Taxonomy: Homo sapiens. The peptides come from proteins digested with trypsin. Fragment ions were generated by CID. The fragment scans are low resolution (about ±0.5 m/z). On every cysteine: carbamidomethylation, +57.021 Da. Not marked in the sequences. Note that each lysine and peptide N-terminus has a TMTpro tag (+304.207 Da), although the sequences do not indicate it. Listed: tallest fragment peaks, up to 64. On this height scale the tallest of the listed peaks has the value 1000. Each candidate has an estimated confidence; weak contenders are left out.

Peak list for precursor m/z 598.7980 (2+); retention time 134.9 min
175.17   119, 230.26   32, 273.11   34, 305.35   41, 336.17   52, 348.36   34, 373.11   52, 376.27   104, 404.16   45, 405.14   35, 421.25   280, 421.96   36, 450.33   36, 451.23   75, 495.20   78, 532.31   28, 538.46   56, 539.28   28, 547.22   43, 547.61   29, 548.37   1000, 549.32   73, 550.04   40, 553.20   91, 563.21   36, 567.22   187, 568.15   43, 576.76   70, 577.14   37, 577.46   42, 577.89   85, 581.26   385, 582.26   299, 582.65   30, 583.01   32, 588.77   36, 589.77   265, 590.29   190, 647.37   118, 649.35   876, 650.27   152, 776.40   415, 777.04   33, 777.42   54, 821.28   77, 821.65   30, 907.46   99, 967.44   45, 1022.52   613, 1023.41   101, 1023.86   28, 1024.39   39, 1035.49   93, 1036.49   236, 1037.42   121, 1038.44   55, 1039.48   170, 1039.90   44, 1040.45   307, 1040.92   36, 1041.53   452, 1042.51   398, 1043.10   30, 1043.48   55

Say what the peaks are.
175.17  y1+ +R
421.25  y3+ +MD
649.35  y5+ +VE
821.28  y7+ +GD
376.27  b1+ +A
548.37  b3+ +GD
647.37  b4+ +V
776.40  b5+ +E
907.46  b6+ +M
1022.52  b7+ +D
273.11  y2-NH3+
404.16  y3-NH3+
532.31  y4-H2O+
348.36  a1+
589.77  p-H2O++
549.32  b3+ M+1
650.27  y5+ M+1
1023.41  b7+ M+1

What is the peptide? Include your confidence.
1. AGDVEMDR (prob. 99%)

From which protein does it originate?
Transcription regulator protein BACH2 (BACH2, Q9BYV9), residues 304 to 311.

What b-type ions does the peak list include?
b1, b3, b4, b5, b6 and b7.

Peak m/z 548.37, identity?
The ion b3+ accounts for m/z 548.37: the first 3 residues (AGD), charge 1+.